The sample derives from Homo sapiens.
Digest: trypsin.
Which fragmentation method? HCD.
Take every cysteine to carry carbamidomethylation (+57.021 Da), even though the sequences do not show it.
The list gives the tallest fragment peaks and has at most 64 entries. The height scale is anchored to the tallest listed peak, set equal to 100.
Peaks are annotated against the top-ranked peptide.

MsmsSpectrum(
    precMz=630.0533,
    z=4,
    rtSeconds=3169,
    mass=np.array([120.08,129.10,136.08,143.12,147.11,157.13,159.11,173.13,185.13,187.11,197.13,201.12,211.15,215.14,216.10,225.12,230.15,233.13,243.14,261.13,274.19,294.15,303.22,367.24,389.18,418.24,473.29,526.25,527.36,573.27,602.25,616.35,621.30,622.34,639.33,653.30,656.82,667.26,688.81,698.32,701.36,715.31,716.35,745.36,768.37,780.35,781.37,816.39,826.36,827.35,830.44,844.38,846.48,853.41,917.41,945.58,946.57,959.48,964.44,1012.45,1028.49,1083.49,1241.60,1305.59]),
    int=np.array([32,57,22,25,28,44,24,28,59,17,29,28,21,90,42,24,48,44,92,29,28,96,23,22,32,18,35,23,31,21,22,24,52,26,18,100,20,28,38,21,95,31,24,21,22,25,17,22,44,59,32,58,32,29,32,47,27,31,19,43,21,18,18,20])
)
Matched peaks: y1 147.11 | y2 294.15 | y5 667.26 | y6 780.35 | y7 917.41 | y10 1305.59 | y10^2 653.30 | y11^2 688.81 | y12^2 745.36 | y16^3 639.33 | b2 216.10 | b5 602.25 | b7 844.38 | b9 1028.49 | y1-H2O 129.10 | y2-CH4SO 230.15 | y6-CH4SO 716.35 | y7-CH4SO 853.41 | y10-CH4SO^2 621.30 | y11-CH4SO^2 656.82 | b7-H2O 826.36 | b7-NH3 827.35 | internal-PYQ 389.18 | internal-PYQHLE 768.37 | immonium Y 136.08
Possible peptides:
* NTEEQLEIALAPYQHLEEDM[Oxidation]K	99%
Mods: oxidation on M20 | Chemical formula: C108H169N27O40S | Calculated monoisotopic mass: 2516.1741 Da | Backbone bonds with an ion: 11 of 20 | Protein: Microtubule-associated tumor suppressor candidate 2 (MTUS2, Q5JR59) | Protein's organism: Homo sapiens